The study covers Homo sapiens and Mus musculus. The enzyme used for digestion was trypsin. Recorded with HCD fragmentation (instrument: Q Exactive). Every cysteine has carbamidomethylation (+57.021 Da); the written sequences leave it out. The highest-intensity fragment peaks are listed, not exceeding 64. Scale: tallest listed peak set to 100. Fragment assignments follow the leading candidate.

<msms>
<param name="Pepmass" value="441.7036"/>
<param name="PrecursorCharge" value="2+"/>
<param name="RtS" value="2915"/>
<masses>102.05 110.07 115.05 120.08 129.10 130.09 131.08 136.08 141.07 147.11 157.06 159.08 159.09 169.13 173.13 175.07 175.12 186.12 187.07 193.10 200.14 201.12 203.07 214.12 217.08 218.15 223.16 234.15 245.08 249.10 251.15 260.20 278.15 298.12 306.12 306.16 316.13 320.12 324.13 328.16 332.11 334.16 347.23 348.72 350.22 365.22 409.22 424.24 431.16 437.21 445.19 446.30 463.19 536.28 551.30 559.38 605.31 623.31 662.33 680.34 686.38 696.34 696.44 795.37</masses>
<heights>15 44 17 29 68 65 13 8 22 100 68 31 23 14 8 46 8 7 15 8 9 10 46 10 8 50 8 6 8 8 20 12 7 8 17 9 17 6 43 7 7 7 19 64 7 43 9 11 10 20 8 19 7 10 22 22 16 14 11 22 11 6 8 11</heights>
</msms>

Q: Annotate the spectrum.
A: [(147.11, "y1"), (218.15, "y2"), (365.22, "y3"), (551.30, "y4"), (680.34, "y5"), (795.37, "y6"), (203.07, "b2"), (332.11, "b3"), (129.10, "y1-H2O"), (130.09, "y1-NH3"), (200.14, "y2-H2O"), (201.12, "y2-NH3"), (662.33, "y5-H2O"), (175.07, "a2"), (431.16, "internal DEW"), (445.19, "internal EWF-H2O"), (463.19, "internal EWF"), (102.05, "Imm-E"), (120.08, "Imm-F"), (159.09, "Imm-W")]

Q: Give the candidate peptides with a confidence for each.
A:
- SDEWFAK [firm]